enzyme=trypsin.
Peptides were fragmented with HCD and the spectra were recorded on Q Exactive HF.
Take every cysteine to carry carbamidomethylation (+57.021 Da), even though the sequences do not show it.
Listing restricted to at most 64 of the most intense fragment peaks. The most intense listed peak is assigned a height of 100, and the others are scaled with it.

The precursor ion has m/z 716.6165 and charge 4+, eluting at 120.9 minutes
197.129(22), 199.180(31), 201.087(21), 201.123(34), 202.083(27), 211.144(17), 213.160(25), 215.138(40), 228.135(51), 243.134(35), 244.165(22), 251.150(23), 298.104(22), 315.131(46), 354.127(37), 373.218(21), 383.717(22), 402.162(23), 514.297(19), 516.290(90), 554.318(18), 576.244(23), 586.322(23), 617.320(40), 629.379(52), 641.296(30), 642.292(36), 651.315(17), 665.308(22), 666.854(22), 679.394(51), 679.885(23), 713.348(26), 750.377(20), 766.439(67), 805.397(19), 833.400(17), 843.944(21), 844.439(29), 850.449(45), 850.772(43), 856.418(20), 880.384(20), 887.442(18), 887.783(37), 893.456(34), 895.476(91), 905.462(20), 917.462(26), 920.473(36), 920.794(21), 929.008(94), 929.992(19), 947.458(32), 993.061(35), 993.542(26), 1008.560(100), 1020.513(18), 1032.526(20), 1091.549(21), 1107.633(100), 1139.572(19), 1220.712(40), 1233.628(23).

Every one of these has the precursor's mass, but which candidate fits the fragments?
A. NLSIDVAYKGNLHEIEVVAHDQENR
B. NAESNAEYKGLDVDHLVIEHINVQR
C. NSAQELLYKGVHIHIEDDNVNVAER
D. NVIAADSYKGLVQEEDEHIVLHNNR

Candidate B.

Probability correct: 0.99
Ions assigned:
1008.56 → y8
1107.63 → y9
929.01 → y16^2+
895.48 → y7
516.29 → y4
766.44 → y6
629.38 → y5
679.39 → y11^2+
228.14 → IN internal
315.13 → b3
850.45 → y22^3+
215.14 → IE-CO internal
1220.71 → y10
920.47 → y16-NH3^2+
243.13 → IE internal
993.06 → y17^2+
893.46 → y23^3+
844.44 → y14^2+ M+1
202.08 → SN internal
213.16 → LV internal
251.15 → HL internal
402.16 → b4
298.10 → b3-NH3
383.72 → y6^2+
843.94 → y14^2+
201.09 → AE internal
554.32 → y9^2+